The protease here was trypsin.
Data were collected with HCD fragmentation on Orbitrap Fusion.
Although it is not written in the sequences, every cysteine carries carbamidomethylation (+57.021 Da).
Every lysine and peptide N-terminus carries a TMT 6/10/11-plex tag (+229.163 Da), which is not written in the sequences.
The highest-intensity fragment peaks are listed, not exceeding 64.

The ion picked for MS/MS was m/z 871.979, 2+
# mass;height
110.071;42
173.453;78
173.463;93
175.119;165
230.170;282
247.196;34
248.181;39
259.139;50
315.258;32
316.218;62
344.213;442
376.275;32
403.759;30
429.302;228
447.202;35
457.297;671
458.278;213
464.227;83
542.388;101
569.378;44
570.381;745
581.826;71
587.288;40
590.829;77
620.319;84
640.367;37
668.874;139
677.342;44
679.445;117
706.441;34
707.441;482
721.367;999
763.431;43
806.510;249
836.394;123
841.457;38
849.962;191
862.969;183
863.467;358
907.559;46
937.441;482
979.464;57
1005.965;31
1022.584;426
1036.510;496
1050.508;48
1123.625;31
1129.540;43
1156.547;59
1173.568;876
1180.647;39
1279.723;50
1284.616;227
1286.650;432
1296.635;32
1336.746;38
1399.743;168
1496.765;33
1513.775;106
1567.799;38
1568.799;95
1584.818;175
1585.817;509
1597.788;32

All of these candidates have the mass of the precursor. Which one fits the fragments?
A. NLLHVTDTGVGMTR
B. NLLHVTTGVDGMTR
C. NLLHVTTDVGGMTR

Choice A, NLLHVTDTGVGMTR. Ion matches (b and y): 25 for A, 19 for B and 21 for C.

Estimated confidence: 0.99
Identified fragments: y1 +R (175.119), y4 +GMT (464.227), y6 +GV (620.319), y7 +T (721.367), y8 +D (836.394), y9 +T (937.441), y10 +V (1036.510), y11 +H (1173.568), y11^2+ (587.288), y12 +L (1286.650), y13 +L (1399.743), b1 +N (344.213), b2 +L (457.297), b3 +L (570.381), b4 +H (707.441), b5 +V (806.510), b6 +T (907.559), b7 +D (1022.584), b8 +T (1123.625), b9 +G (1180.647), b9^2+ (590.829), b10 +V (1279.723), b10^2+ (640.367), b11 +G (1336.746), b11^2+ (668.874), y2-17 (259.139), y4-17 (447.202), y11-17 (1156.547), b9-18^2+ (581.826), a1 (316.218), a2 (429.302), a3 (542.388), a4 (679.445), parent-18^2+ (862.969), parent-17^2+ (863.467), imm(H) (110.071), intact tag (230.170)
Likely co-fragmented peptide: IDPHAPNEMLYGR, 2+, precursor 871.45. Ions: b2 (458.278), b5 (763.431), y8 (979.464), y9 (1050.508), y11 (1284.616)